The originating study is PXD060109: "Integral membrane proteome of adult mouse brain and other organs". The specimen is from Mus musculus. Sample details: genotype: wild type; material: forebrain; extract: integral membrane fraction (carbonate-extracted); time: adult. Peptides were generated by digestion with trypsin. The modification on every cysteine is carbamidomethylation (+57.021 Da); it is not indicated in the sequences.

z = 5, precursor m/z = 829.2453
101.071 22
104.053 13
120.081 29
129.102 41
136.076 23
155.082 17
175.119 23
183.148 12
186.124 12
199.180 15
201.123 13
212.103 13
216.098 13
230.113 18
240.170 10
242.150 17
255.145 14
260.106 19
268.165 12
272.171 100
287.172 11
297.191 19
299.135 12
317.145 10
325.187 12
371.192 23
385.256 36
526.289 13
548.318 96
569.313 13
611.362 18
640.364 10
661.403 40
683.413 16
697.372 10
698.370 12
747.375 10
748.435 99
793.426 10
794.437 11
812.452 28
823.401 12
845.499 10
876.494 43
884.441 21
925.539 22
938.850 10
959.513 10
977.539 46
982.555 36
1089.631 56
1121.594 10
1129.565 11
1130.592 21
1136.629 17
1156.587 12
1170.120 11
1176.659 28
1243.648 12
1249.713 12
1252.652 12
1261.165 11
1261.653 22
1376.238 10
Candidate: TGKPLSVELGPGIMGAIFDGIQRPLSDISSQTQSIYIPR
Probability: 90%
Other candidates: -
Modifications: none
Calculated mass: 4141.1882 Da
Error: +0.5 ppm
Explained intensity: 69%
Cleavages seen: 16 of 38
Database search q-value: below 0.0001
Protein's organism: Mus musculus
Neutral mass: 4141.190 Da
Peaks accounted for: [(101.07, "Imm-Q"), (104.05, "Imm-M"), (120.08, "Imm-F"), (136.08, "Imm-Y"), (155.08, "int. GP"), (175.12, "y1+"), (186.12, "int. GK"), (201.12, "int. LS"), (212.10, "int. GPG"), (216.10, "int. SQ"), (230.11, "int. QT"), (242.15, "int. IQ"), (255.15, "y2-NH3+"), (260.11, "int. MGA"), (268.17, "int. LGP"), (272.17, "y2+"), (287.17, "b3+"), (299.14, "int. SQT-H2O"), (317.15, "int. SQT"), (325.19, "int. LGPG"), (385.26, "y3+"), (526.29, "int. PLSVE"), (548.32, "y4+"), (661.40, "y5+"), (683.41, "b7+"), (748.44, "y6+"), (794.44, "b8-H2O+"), (812.45, "b8+"), (876.49, "y7+"), (925.54, "b9+"), (977.54, "y8+"), (982.56, "b10+"), (1121.59, "y20-NH3++"), (1136.63, "b12+"), (1249.71, "b13+"), (1252.65, "y22-NH3++"), (1261.17, "y22++"), (1261.65, "y11-H2O+")]